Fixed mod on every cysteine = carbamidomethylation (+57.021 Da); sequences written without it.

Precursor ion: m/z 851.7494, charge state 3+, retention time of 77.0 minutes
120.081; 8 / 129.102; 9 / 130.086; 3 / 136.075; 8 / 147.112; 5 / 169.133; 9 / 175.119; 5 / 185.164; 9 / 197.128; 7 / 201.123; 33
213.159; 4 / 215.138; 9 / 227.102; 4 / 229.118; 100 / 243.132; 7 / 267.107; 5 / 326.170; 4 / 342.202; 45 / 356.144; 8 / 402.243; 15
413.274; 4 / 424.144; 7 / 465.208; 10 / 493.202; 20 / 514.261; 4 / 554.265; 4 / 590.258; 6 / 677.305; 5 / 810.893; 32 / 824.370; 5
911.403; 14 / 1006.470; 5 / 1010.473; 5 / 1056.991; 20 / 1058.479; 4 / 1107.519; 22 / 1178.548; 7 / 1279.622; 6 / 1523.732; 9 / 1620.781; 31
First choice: VELVPEEHPPFTAPVSFCDLGGR (confidence 0.99)
Modifications: only the fixed ones
Elemental formula: C115H173N29O35S
Matched intensity: 88%
Cleavages seen: 14 of 22
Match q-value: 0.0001
From protein: PAS domain-containing serine/threonine-protein kinase (Pask, Q8CEE6)
Location: 743-765
Assigned peaks: b2 at 229.118, b3 at 342.202, a2 at 201.123, y15++ at 810.893, y15 at 1620.781, y10 at 1107.519, internal PEEH at 493.202, y19++ at 1056.991, y4 at 402.243, y8 at 911.403, y14 at 1523.732, internal EL-CO at 215.138, internal LV-CO at 185.164, internal VP-CO at 169.133, internal PEE at 356.144, immonium F at 120.081, internal EL at 243.132, y11 at 1178.548, internal VP at 197.128, internal PEEHP at 590.258, y12 at 1279.622, internal EH at 267.107, y1 at 175.119, y9 at 1010.473, y7 at 824.370, y6 at 677.305, internal PE at 227.102, y10++ at 554.265, internal VPE at 326.170, internal LV at 213.159

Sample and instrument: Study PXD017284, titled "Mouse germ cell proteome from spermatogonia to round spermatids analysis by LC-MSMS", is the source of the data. The analysed material came from Mus musculus. Sample conditions: material: male germ cells; fraction: fraction 2. The proteins were cleaved with trypsin. Precursors were fragmented using HCD; instrument: Q Exactive HF.